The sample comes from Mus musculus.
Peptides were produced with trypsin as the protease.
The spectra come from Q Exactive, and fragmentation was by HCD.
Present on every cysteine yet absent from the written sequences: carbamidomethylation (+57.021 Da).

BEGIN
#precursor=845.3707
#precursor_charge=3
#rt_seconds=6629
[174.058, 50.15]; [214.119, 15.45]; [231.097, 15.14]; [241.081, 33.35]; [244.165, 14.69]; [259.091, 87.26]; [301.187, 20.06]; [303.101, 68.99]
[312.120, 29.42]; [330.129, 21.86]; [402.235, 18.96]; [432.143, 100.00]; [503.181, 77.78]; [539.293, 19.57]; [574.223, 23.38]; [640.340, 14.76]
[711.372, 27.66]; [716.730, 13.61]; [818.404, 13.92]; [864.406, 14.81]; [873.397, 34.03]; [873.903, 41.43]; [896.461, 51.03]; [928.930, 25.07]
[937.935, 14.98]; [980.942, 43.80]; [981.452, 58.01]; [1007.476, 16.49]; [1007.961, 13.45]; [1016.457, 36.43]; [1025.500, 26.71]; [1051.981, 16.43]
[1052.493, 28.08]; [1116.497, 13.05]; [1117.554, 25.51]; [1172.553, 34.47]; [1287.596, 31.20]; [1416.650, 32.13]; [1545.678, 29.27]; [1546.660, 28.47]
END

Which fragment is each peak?
432.143: b3
259.091: int. EE
503.181: b4
303.101: b2
981.452: y18^2 M+1
896.461: y9
174.058: b1
980.942: y18^2
873.903: y16^2 M+1
1016.457: y19^2
873.397: y16^2
241.081: int. EE-H2O
1416.650: y13
1287.596: y12
312.120: int. EEA-H2O
1545.678: y14
711.372: y7
1025.500: y10
574.223: b5
330.129: int. EEA
301.187: y3
539.293: y5
402.235: y4
1051.981: y20^2
231.097: int. EE-CO
640.340: y6
244.165: y2
1007.961: y19-NH3^2
1116.497: y21^2

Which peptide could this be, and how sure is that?
1. (ac)-MEEAASQSLEEDFEGQATHTGPK - 99%